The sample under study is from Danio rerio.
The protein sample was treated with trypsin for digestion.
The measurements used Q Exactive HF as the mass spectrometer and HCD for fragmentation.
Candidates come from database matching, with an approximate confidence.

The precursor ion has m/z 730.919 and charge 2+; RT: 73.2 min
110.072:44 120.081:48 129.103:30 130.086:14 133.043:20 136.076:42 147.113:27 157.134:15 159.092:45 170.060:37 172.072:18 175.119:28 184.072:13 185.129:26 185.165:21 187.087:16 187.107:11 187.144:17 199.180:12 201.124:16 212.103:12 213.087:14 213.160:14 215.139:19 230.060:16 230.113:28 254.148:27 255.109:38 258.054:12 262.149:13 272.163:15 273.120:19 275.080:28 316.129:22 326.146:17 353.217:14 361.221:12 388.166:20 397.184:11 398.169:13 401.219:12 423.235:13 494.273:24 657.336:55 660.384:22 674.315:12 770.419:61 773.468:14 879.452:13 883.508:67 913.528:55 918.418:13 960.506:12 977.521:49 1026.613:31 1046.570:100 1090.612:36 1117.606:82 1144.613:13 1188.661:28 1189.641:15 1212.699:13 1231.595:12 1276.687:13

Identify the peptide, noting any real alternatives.
LASVLGM[+15.9949]IWIVSR - 0.99

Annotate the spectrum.
157.134,a2
159.092,immonium W
175.119,y1
185.129,b2
254.148,b3-H2O
262.149,y2
272.163,b3
353.217,b4-H2O
361.221,y3
660.384,y5
773.468,y6
913.528,y8-CH4SO
960.506,y8-NH3
977.521,y8
1026.613,y9-CH4SO
1090.612,y9
Likely interfering peptide: GNTAAYLLYAFTR (2+), giving b2 172.072, b3 273.120, y3 423.235, y4 494.273, y5 657.336, y6 770.419, y7 883.508, y8 1046.570, y9 1117.606